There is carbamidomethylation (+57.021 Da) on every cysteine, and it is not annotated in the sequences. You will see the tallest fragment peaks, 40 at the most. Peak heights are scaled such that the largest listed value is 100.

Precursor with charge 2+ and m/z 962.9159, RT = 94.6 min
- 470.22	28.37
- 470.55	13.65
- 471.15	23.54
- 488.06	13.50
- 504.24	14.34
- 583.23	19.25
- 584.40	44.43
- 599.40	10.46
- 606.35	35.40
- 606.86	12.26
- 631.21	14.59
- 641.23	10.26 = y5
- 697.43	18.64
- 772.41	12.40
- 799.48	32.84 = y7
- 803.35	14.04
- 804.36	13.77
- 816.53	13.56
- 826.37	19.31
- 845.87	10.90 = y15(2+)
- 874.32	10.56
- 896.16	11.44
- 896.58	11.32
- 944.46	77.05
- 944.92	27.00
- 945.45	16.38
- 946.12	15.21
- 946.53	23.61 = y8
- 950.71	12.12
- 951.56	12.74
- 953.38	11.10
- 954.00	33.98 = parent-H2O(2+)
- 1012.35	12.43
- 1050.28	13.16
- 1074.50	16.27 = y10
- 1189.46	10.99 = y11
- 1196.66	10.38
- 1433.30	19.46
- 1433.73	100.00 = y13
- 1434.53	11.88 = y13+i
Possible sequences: {"SFEQPFDGAFGTSEYSR": 0.90}
PTMs: none; Molecular formula: C86H117N21O30; Precursor mass error: -5.3 ppm; Matched intensity: 30%; Backbone bonds with an ion: 7 of 16; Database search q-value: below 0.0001; Organism: Prymnesium parvum; Order not fixed by the main ion series: S1-F2, E3-Q4, P5-F6, G8-A9, G11-T12, S13-R17

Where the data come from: Sample source (organism): Prymnesium parvum. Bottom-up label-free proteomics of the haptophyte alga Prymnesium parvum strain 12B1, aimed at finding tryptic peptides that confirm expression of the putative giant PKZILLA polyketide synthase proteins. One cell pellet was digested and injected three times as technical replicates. Sample details: strain: 12B1; material: lyophilized cell pellet; extract: tryptic peptides (urea/SDS lysate). The sample was digested using trypsin. Acquired on Orbitrap Fusion with CID. Fragments were measured at unit resolution, so match them within 0.5 m/z.